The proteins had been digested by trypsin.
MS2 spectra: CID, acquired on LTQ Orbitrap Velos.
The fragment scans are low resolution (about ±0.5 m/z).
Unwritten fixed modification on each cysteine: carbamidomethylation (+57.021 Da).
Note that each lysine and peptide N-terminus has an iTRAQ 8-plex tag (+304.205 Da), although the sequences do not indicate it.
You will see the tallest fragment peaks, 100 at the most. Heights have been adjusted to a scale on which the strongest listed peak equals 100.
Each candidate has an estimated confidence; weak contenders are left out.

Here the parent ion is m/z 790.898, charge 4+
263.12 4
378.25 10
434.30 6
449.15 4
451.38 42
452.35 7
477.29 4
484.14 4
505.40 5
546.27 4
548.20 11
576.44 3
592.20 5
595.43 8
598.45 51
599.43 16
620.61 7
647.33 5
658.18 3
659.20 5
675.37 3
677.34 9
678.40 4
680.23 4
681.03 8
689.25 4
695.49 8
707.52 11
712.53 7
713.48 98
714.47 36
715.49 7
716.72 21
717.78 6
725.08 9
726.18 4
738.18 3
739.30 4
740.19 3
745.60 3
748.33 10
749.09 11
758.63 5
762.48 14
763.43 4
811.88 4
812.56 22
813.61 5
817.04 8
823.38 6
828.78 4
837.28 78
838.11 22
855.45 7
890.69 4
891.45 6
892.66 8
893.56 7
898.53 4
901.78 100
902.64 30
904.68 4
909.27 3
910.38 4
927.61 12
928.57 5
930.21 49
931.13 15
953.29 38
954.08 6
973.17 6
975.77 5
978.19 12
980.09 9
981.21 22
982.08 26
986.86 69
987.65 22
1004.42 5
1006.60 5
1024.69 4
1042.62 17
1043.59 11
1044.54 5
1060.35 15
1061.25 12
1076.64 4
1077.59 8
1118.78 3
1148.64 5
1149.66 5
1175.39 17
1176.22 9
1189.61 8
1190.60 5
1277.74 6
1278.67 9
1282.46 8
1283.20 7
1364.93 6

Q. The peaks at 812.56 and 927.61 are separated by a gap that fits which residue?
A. The peaks are 115.05 apart, matching aspartate (D) with residue mass 115.03.

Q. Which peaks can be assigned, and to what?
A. [(451.38, "y1 +K"), (598.45, "y2 +F"), (713.48, "y3 +D"), (812.56, "y4 +V"), (927.61, "y5 +D"), (1042.62, "y6 +D"), (1189.61, "y7 +M(ox)"), (595.43, "y7^2"), (505.40, "b2 +TV"), (890.69, "b6"), (1076.64, "b8 +AD"), (716.72, "b11^2 +HM(ox)A"), (837.28, "b13^2 +QI"), (901.78, "b14^2 +E"), (930.21, "b15^2 +G"), (986.86, "b16^2 +L"), (1060.35, "b17^2 +M(ox)"), (1175.39, "b19^2 +DD"), (1282.46, "b21^2 +VD"), (695.49, "y3-H2O"), (1024.69, "y6-H2O"), (758.63, "b5-H2O"), (707.52, "b11-H2O^2"), (378.25, "a1"), (892.66, "b14-H2O^2 or y13-NH3^2"), (452.35, "y1 isotope"), (599.43, "y2 isotope"), (714.47, "y3 isotope"), (813.61, "y4 isotope"), (928.57, "y5 isotope"), (1043.59, "y6 isotope"), (1190.60, "y7 isotope")]

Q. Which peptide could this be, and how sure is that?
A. TVLSANADHM(ox)AQIEGLM(ox)DDVDFK (99%)

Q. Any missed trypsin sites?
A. Count: 0.